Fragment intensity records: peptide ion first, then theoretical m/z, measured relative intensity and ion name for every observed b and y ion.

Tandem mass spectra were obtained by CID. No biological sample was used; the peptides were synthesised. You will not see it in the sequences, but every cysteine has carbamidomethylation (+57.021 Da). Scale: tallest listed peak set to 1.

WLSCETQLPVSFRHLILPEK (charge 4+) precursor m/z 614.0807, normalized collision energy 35
peak(187.108, 0.01) y3^2
peak(276.155, 0.01) y2
peak(283.845, 0.01) y7^3
peak(300.171, 0.04) b2
peak(300.192, 0.04) y5^2
peak(335.878, 0.01) y8^3
peak(373.208, 0.02) y3
peak(384.901, 0.01) y9^3
peak(387.203, 0.01) b3
peak(425.263, 0.01) y7^2
peak(479.286, 0.29) y12^3
peak(486.292, 0.02) y4
peak(503.314, 0.01) y8^2
peak(516.980, 0.06) y13^3
peak(547.233, 0.02) b4
peak(559.666, 0.03) y14^3
peak(581.287, 0.02) b14^3
peak(593.349, 0.06) y15^3
peak(618.982, 0.01) b15^3
peak(620.364, 0.01) y10^2
peak(636.363, 0.01) y16^3
peak(656.677, 0.01) b16^3
peak(669.898, 0.02) y11^2
peak(676.276, 0.02) b5
peak(689.707, 0.02) y17^3
peak(694.372, 0.01) b17^3
peak(718.717, 1.00) y18^3
peak(726.722, 0.02) b18^3
peak(756.412, 0.05) y19^3
peak(774.967, 0.11) y13^2
peak(777.324, 0.02) b6
peak(802.898, 0.01) b13^2
peak(838.996, 0.02) y14^2
peak(849.519, 0.01) y7
peak(871.428, 0.03) b14^2
peak(889.520, 0.03) y15^2
peak(905.382, 0.08) b7
peak(984.512, 0.01) b16^2
peak(1005.620, 0.01) y8
peak(1018.466, 0.02) b8
peak(1077.572, 0.01) y18^2
peak(1089.580, 0.01) b18^2
peak(1115.519, 0.01) b9
peak(1152.689, 0.01) y9

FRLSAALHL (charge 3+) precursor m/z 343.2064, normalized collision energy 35
peak(132.102, 0.05) y1
peak(135.084, 0.01) y2^2
peak(152.592, 0.01) b2^2
peak(191.626, 0.03) y3^2
peak(209.134, 0.02) b3^2
peak(227.145, 0.59) y4^2
peak(252.650, 0.29) b4^2
peak(262.663, 0.29) y5^2
peak(269.161, 0.07) y2
peak(288.169, 0.45) b5^2
peak(304.177, 0.09) b2
peak(306.179, 0.07) y6^2
peak(323.687, 0.38) b6^2
peak(362.721, 0.07) y7^2
peak(380.229, 0.02) b7^2
peak(382.245, 0.72) y3
peak(417.261, 0.12) b3
peak(440.772, 0.13) y8^2
peak(448.759, 0.21) b8^2
peak(453.282, 1.00) y4
peak(504.293, 0.22) b4
peak(524.319, 0.31) y5
peak(575.330, 0.31) b5
peak(611.351, 0.02) y6
peak(646.367, 0.02) b6
peak(724.435, 0.01) y7
peak(759.451, 0.01) b7

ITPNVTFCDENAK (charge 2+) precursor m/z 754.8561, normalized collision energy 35
peak(215.139, 0.01) b2
peak(218.150, 0.01) y2
peak(312.192, 0.01) b3
peak(332.193, 0.01) y3
peak(368.650, 0.01) y6^2
peak(426.235, 0.01) b4
peak(442.184, 0.01) y7^2
peak(461.235, 0.01) y4
peak(525.303, 0.02) b5
peak(542.242, 0.01) y9^2
peak(576.262, 0.01) y5
peak(599.264, 0.01) y10^2
peak(626.351, 0.01) b6
peak(647.790, 1.00) y11^2
peak(698.314, 0.03) y12^2
peak(736.293, 0.02) y6
peak(773.419, 0.01) b7
peak(883.361, 0.03) y7
peak(933.450, 0.01) b8
peak(984.409, 0.08) y8
peak(1048.477, 0.01) b9
peak(1083.478, 0.01) y9
peak(1177.519, 0.01) b10
peak(1197.521, 0.01) y10
peak(1291.562, 0.01) b11
peak(1294.573, 0.04) y11
peak(1362.599, 0.01) b12
peak(1395.621, 0.01) y12

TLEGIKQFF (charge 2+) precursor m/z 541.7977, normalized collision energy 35
peak(166.086, 0.18) y1
peak(215.139, 0.41) b2
peak(285.158, 0.01) y4^2
peak(313.155, 0.35) y2
peak(344.182, 0.16) b3
peak(370.211, 0.01) y6^2
peak(385.724, 0.02) b7^2
peak(401.203, 0.09) b4
peak(434.732, 0.14) y7^2
peak(441.213, 0.04) y3
peak(459.258, 0.32) b8^2
peak(491.274, 0.05) y8^2
peak(514.287, 0.37) b5
peak(569.308, 0.67) y4
peak(642.382, 0.04) b6
peak(682.392, 0.09) y5
peak(739.414, 0.47) y6
peak(770.441, 0.38) b7
peak(868.456, 1.00) y7
peak(917.509, 0.64) b8
peak(981.540, 0.01) y8

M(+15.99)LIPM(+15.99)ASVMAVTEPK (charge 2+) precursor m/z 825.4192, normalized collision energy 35
peak(244.166, 0.01) y2
peak(261.127, 0.05) b2
peak(373.208, 0.02) y3
peak(374.211, 0.30) b3
peak(388.205, 0.01) y7^2
peak(471.264, 0.01) b4
peak(474.256, 0.02) y4
peak(481.255, 0.01) y9^2
peak(573.324, 0.01) y5
peak(590.291, 0.01) y11^2
peak(618.299, 0.01) b5
peak(638.817, 0.30) y12^2
peak(644.361, 0.02) y6
peak(689.336, 0.02) b6
peak(695.359, 0.08) y13^2
peak(775.402, 0.03) y7
peak(776.368, 0.03) b7
peak(874.470, 0.01) y8
peak(875.437, 0.01) b8
peak(961.502, 0.03) y9
peak(1006.477, 0.01) b9
peak(1032.539, 0.02) y10
peak(1077.514, 0.01) b10
peak(1176.583, 0.02) b11
peak(1179.575, 0.03) y11
peak(1276.628, 1.00) y12
peak(1277.630, 0.31) b12
peak(1389.712, 0.04) y13
peak(1406.673, 0.02) b13
peak(1502.796, 0.01) y14
peak(1503.726, 0.01) b14

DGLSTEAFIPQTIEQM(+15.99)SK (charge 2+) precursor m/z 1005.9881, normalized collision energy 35
peak(286.140, 0.01) b3
peak(373.172, 0.01) b4
peak(381.180, 0.01) y3
peak(474.219, 0.01) b5
peak(509.239, 0.01) y4
peak(539.266, 0.01) y9^2
peak(603.262, 0.01) b6
peak(638.281, 0.06) y5
peak(669.342, 0.01) y11^2
peak(674.299, 0.02) b7
peak(751.365, 0.01) y6
peak(769.382, 0.01) y13^2
peak(821.368, 0.10) b8
peak(852.413, 0.02) y7
peak(863.422, 0.01) y15^2
peak(919.964, 0.01) y16^2
peak(934.452, 0.33) b9
peak(948.475, 0.01) y17^2
peak(980.472, 0.01) y8
peak(1031.504, 0.01) b10
peak(1077.525, 1.00) y9
peak(1159.563, 0.01) b11
peak(1190.609, 0.15) y10
peak(1260.611, 0.01) b12
peak(1337.677, 0.07) y11
peak(1373.695, 0.02) b13
peak(1408.714, 0.05) y12
peak(1502.737, 0.01) b14
peak(1537.757, 0.01) y13
peak(1630.796, 0.01) b15
peak(1638.804, 0.01) y14
peak(1725.836, 0.01) y15
peak(1777.831, 0.01) b16
peak(1864.863, 0.01) b17

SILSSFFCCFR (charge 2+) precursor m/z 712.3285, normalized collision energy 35
peak(201.123, 0.02) b2
peak(314.207, 0.13) b3
peak(322.187, 0.07) y2
peak(395.162, 0.01) y5^2
peak(401.239, 0.07) b4
peak(482.218, 0.20) y3
peak(488.271, 0.03) b5
peak(512.212, 0.04) y7^2
peak(555.728, 0.04) y8^2
peak(612.270, 1.00) y9^2
peak(635.340, 0.13) b6
peak(642.249, 0.42) y4
peak(782.408, 0.08) b7
peak(789.317, 0.63) y5
peak(936.385, 0.37) y6
peak(942.439, 0.06) b8
peak(1023.418, 0.33) y7
peak(1102.470, 0.03) b9
peak(1110.450, 0.42) y8
peak(1223.534, 0.10) y9
peak(1249.538, 0.07) b10

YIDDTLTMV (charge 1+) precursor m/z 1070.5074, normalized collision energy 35
peak(392.182, 0.02) b3
peak(463.258, 0.01) y4
peak(507.209, 0.09) b4
peak(564.306, 0.02) y5
peak(608.256, 0.18) b5
peak(679.333, 0.01) y6
peak(721.340, 0.32) b6
peak(794.360, 0.05) y7
peak(822.388, 0.63) b7
peak(907.444, 0.04) y8
peak(953.428, 1.00) b8

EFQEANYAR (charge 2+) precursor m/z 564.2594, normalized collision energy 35
peak(175.119, 0.08) y1
peak(246.156, 0.38) y2
peak(277.118, 0.05) b2
peak(297.653, 0.01) y5^2
peak(362.175, 0.01) y6^2
peak(405.177, 0.07) b3
peak(409.219, 0.66) y3
peak(426.204, 0.41) y7^2
peak(499.738, 0.08) y8^2
peak(523.262, 0.95) y4
peak(534.219, 0.09) b4
peak(594.299, 1.00) y5
peak(605.257, 0.07) b5
peak(719.299, 0.04) b6
peak(723.342, 0.92) y6
peak(851.401, 0.28) y7
peak(882.363, 0.03) b7
peak(953.400, 0.03) b8
peak(998.469, 0.01) y8

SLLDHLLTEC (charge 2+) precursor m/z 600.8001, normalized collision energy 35
peak(179.048, 0.15) y1
peak(201.123, 0.03) b2
peak(308.091, 0.13) y2
peak(340.192, 0.03) b6^2
peak(386.687, 0.01) y6^2
peak(409.139, 0.56) y3
peak(429.234, 0.06) b4
peak(444.200, 0.01) y7^2
peak(500.742, 0.06) y8^2
peak(511.779, 0.02) b9^2
peak(522.223, 0.09) y4
peak(557.284, 0.05) y9^2
peak(566.293, 0.04) b5
peak(635.307, 0.06) y5
peak(679.377, 0.09) b6
peak(772.366, 0.03) y6
peak(792.461, 1.00) b7
peak(887.393, 0.07) y7
peak(893.509, 0.24) b8
peak(1000.477, 0.10) y8
peak(1022.552, 0.51) b9
peak(1113.561, 0.01) y9

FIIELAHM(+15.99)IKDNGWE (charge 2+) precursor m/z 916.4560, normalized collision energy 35
peak(261.160, 0.04) b2
peak(334.140, 0.07) y2
peak(374.244, 0.09) b3
peak(391.161, 0.11) y3
peak(431.209, 0.04) y7^2
peak(486.255, 0.05) b8^2
peak(503.286, 0.26) b4
peak(504.726, 0.07) y8^2
peak(505.204, 0.05) y4
peak(573.256, 0.07) y9^2
peak(608.774, 0.08) y10^2
peak(616.370, 0.15) b5
peak(620.231, 0.13) y5
peak(664.358, 0.26) b11^2
peak(665.316, 0.19) y11^2
peak(687.408, 0.41) b6
peak(748.326, 0.44) y6
peak(786.380, 0.56) y13^2
peak(824.466, 0.56) b7
peak(842.922, 0.76) y14^2
peak(842.929, 0.76) b14^2
peak(861.410, 0.41) y7
peak(971.502, 0.30) b8
peak(1008.445, 0.24) y8
peak(1084.586, 1.00) b9
peak(1145.504, 0.29) y9
peak(1212.681, 0.37) b10
peak(1216.542, 0.23) y10
peak(1327.708, 0.25) b11
peak(1329.626, 0.12) y11
peak(1441.751, 0.07) b12
peak(1458.668, 0.10) y12
peak(1498.772, 0.07) b13

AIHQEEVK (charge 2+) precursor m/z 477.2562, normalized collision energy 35
peak(147.113, 0.03) y1
peak(185.128, 0.01) b2
peak(225.627, 0.01) b4^2
peak(246.181, 0.24) y2
peak(290.148, 0.08) b5^2
peak(322.187, 0.17) b3
peak(354.669, 0.02) b6^2
peak(375.224, 0.01) y3
peak(385.196, 1.00) y6^2
peak(404.203, 0.09) b7^2
peak(441.738, 0.12) y7^2
peak(450.246, 0.21) b4
peak(579.289, 0.82) b5
peak(632.325, 0.24) y5
peak(708.331, 0.23) b6
peak(769.384, 0.18) y6
peak(807.400, 0.09) b7